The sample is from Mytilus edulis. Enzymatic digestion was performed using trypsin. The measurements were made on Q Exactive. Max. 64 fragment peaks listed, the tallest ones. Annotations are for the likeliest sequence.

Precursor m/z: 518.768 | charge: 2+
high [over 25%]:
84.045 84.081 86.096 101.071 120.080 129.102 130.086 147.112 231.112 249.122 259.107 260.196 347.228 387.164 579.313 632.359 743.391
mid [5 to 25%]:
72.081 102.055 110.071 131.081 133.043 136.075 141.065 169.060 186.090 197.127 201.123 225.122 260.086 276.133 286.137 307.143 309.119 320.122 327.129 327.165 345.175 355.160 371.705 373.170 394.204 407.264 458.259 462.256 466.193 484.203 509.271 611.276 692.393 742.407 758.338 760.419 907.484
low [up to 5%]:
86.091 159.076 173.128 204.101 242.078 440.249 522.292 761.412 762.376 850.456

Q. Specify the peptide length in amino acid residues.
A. Residues: 9.

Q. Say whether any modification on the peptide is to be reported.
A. No, none to report.

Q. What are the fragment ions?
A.
147.112	y1 +K
260.196	y2 +L
347.228	y3 +S
462.256	y4 +D
632.359	y6 +LG
760.419	y7 +Q
907.484	y8 +F
129.102	y1-H2O
130.086	y1-NH3
742.407	y7-H2O
743.391	y7-NH3
371.705	y7-H2O++
259.107	b2-H2O
387.164	b3-H2O
102.055	a1
249.122	a2
173.128	internal SL-CO
201.123	internal SL
242.078	internal GDS-H2O
260.086	internal GDS
276.133	internal FQ
286.137	internal LGD
373.170	internal LGDS
84.045	immonium E-H2O
84.081	immonium K-NH3
86.096	immonium L/I
101.071	immonium Q
120.080	immonium F

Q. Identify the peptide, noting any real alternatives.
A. EFQLGDSLK
Probability correct: 99%